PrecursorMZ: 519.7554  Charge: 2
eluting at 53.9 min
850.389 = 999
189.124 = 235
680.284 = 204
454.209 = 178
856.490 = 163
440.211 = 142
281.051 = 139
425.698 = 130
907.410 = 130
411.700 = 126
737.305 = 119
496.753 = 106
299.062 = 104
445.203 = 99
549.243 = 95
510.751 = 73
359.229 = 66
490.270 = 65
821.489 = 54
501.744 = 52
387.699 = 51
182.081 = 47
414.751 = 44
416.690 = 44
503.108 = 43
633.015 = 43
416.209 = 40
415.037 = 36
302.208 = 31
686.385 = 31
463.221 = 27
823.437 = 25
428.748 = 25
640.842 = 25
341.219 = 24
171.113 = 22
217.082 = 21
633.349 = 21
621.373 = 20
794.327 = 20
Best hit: GRDGYMGIGL (secure, 99%)
Elemental formula: C44H71N13O14S
Precursor error: -0.2 ppm
Precursor neutral mass: 1037.496 Da
Order not fixed by the main ion series: G1-Y5
Fragment annotation:
m/z 171.113: y2-H2O
m/z 189.124: y2
m/z 302.208: y3
m/z 341.219: y4-H2O
m/z 359.229: y4
m/z 416.690: b8-H2O 2+
m/z 425.698: b8 2+
m/z 445.203: b9-H2O 2+
m/z 454.209: b9 2+
m/z 490.270: y5
m/z 510.751: precursor-H2O 2+
m/z 549.243: b5
m/z 680.284: b6
m/z 737.305: b7
m/z 850.389: b8
m/z 907.410: b9

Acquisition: Taxon: Homo sapiens. Recorded for this sample: material: CD34-enriched hematopoietic progenitor cells from mobilized blood; clinical group: benign (no hematological malignancy); extract: HLA class I peptides (W6/32 immunoaffinity); method: nano-LC-MS/MS, Orbitrap Fusion Lumos, CID, positive. These peptides were analyzed without prior protease digestion. MS/MS fragmentation: CID.